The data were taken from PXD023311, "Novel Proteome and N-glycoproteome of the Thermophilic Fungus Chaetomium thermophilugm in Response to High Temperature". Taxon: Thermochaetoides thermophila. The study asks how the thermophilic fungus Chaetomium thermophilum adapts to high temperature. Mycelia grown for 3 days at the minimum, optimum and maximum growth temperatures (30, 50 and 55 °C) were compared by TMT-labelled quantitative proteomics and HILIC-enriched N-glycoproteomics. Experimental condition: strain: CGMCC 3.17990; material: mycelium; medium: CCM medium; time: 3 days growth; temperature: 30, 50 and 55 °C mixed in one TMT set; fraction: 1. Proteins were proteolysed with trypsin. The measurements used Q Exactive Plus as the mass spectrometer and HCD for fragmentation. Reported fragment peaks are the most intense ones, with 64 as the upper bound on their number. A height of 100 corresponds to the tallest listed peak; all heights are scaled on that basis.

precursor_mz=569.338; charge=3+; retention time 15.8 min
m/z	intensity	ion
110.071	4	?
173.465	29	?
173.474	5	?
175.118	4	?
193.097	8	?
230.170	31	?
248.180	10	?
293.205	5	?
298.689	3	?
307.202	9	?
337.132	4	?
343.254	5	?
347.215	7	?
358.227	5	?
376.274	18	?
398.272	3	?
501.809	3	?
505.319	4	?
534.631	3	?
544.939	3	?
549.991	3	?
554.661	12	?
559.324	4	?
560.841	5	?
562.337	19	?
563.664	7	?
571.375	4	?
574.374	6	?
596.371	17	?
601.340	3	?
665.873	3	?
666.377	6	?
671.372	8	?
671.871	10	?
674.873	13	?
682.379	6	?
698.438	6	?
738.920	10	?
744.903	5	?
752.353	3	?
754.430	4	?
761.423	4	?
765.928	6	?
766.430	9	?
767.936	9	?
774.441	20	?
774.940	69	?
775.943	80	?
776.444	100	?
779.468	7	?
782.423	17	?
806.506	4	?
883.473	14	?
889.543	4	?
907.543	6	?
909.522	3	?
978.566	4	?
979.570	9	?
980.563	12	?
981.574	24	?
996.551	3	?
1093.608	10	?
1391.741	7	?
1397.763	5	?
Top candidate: unknown
Neutral mass: 1704.992 Da